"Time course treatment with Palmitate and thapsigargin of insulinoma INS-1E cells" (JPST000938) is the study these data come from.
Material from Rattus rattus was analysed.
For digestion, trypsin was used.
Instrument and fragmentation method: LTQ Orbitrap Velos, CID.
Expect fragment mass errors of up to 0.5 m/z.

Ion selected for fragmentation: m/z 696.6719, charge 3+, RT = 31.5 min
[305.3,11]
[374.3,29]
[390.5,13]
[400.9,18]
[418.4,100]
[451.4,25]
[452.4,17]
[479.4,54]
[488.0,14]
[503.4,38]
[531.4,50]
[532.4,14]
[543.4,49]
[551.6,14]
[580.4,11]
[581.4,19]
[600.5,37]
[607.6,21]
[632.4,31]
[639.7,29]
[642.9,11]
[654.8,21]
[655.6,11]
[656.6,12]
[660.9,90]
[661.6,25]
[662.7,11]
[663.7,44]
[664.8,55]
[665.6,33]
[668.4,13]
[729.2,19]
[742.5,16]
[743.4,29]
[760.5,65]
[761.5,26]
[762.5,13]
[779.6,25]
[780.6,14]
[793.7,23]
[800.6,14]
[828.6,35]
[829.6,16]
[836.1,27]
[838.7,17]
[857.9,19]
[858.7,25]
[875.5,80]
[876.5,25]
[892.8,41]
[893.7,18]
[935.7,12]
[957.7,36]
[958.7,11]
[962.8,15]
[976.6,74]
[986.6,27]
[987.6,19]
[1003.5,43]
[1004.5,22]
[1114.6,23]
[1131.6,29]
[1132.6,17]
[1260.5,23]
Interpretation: (itraq8)-ILC(cam)HEQQDQEEAQR
Reliability: 99%
Modifications: an iTRAQ 8-plex tag on the N-terminus and carbamidomethylation on C3
Theoretical neutral mass: 2087.0009 Da
Precursor mass error: -3.3 ppm
Intensity explained: 60%
Order taken from the database: C3-H4, A12-R14
Peak labels:
m/z 374.3: y(3)
m/z 390.5: a(1)
m/z 418.4: b(1)
m/z 479.4: b(5)^2
m/z 503.4: y(4)
m/z 531.4: b(2)
m/z 532.4: b(2) 13C
m/z 543.4: b(6)^2
m/z 607.6: b(7)^2
m/z 632.4: y(5)
m/z 664.8: b(8)^2
m/z 729.2: b(9)^2
m/z 742.5: y(6)-H2O
m/z 743.4: y(6)-NH3
m/z 760.5: y(6)
m/z 761.5: y(6) 13C
m/z 779.6: y(12)^2
m/z 793.7: b(10)^2
m/z 800.6: a(4)
m/z 828.6: b(4)
m/z 829.6: b(4) 13C
m/z 836.1: y(13)^2
m/z 875.5: y(7)
m/z 876.5: y(7) 13C
m/z 957.7: b(13)^2 or b(5)
m/z 986.6: y(8)-NH3
m/z 987.6: y(8)-NH3 13C
m/z 1003.5: y(8)
m/z 1004.5: y(8) 13C
m/z 1114.6: y(9)-NH3
m/z 1131.6: y(9)
m/z 1132.6: y(9) 13C
m/z 1260.5: y(10)